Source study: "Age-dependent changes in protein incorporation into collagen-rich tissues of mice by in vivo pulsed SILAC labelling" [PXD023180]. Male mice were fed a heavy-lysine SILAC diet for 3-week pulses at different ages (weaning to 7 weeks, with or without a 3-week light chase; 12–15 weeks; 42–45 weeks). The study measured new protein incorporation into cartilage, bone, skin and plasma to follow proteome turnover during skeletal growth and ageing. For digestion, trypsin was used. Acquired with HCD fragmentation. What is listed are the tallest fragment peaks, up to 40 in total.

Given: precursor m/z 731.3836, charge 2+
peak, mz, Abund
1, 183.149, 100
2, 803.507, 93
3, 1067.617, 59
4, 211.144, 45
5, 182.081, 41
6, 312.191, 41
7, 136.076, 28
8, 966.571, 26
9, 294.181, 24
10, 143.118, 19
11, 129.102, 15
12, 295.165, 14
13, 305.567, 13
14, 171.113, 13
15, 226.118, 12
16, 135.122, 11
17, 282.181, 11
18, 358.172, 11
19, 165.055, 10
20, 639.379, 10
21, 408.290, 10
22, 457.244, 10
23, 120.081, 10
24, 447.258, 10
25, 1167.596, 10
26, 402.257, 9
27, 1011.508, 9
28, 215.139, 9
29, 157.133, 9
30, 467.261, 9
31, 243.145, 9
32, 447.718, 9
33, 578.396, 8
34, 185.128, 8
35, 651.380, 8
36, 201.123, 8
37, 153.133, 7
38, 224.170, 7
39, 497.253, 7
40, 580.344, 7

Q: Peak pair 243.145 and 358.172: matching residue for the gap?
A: Taking the difference yields 115.027, in agreement with aspartate (D), residue mass 115.027.

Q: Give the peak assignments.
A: 182.081 y1, 136.076 immonium Y, 295.165 y2, 226.118 b2-NH3, 358.172 b3, 1167.596 b11, 1011.508 b9, 243.145 b2, 447.718 b8-H2O++, 497.253 b9-H2O++

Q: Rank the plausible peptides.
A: NKDPLNETVVGLY
Probability correct: 0.99
Other contenders: none found

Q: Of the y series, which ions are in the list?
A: y1 and y2.